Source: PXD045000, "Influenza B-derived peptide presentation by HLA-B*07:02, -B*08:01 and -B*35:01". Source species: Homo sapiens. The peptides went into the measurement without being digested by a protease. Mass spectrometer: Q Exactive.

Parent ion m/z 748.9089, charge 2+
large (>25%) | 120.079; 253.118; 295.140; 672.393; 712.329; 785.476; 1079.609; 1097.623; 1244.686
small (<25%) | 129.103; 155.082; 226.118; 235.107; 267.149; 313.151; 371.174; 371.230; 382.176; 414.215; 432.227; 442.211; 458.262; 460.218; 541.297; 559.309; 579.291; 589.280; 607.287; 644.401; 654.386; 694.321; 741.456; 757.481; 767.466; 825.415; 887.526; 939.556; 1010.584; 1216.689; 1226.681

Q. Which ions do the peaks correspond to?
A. 120.079: imm. F, 155.082: int PG, 226.118: int PGA, 235.107: y2-H2O, 253.118: y2, 313.151: int PGAS, 382.176: y3-H2O, 458.262: b4, 460.218: int PGASF, 541.297: b5-H2O, 559.309: b5, 607.287: int PGASFF, 644.401: a6, 654.386: b6-H2O, 672.393: b6, 694.321: y7-H2O, 712.329: y7, 757.481: a7, 767.466: b7-H2O, 785.476: b7, 825.415: y8, 939.556: b9, 1010.584: b10, 1079.609: b11-H2O, 1097.623: b11, 1216.689: a12, 1226.681: b12-H2O, 1244.686: b12

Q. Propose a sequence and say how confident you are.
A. {"KETVTILPGASFFS": "99%"}

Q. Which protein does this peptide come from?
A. Succinyl-CoA:3-ketoacid coenzyme A transferase 1, mitochondrial (OXCT1, P55809), residues 368 to 381.

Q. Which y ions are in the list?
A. y2, y7 and y8.

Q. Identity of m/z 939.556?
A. That peak, m/z 939.556, is b9: the first 9 residues (KETVTILPG), charge 1+.